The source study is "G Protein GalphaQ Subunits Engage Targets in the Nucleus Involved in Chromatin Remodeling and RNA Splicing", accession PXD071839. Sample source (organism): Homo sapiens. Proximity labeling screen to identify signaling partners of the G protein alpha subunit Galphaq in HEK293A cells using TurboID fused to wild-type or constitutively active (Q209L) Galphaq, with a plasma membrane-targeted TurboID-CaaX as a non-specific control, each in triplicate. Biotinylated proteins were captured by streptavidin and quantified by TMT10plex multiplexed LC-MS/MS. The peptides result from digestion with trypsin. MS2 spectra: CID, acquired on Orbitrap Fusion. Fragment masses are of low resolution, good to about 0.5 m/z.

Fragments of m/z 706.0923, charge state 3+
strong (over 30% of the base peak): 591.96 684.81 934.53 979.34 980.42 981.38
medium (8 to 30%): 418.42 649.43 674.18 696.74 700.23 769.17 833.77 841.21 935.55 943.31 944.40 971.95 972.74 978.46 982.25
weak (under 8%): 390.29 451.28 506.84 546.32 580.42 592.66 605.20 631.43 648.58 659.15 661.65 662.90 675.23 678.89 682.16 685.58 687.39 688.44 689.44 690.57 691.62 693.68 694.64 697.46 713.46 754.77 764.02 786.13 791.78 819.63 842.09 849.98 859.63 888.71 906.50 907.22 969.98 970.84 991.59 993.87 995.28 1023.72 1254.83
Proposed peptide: (tmtpro)-LQGSEDGLK(tmtpro)EK(tmtpro), 99%
Modified residues: a TMTpro tag on the N-terminus, a TMTpro tag on K9 and a TMTpro tag on K11
Precursor mass error: +9.1 ppm
Share of listed intensity explained: 27%
Bonds covered: 8 of 10
Protein: RUN and FYVE domain-containing protein 2 (RUFY2, Q8WXA3)
Taxon: Homo sapiens
Stretches of unproven order: G3-S4, L8-K9
Annotation:
ion	m/z
y1	451.28
y2	580.42
y5²⁺	591.96
y6²⁺	649.43
y9²⁺	786.13
y10²⁺	849.98
b1	418.42
b2	546.32
b4	690.57
b5	819.63
b6	934.53
b7	991.59
b9²⁺	769.17
b10²⁺	833.77
y10-H2O²⁺	841.21
a1	390.29
precursor-H2O³⁺	700.23
b6 iso1	935.55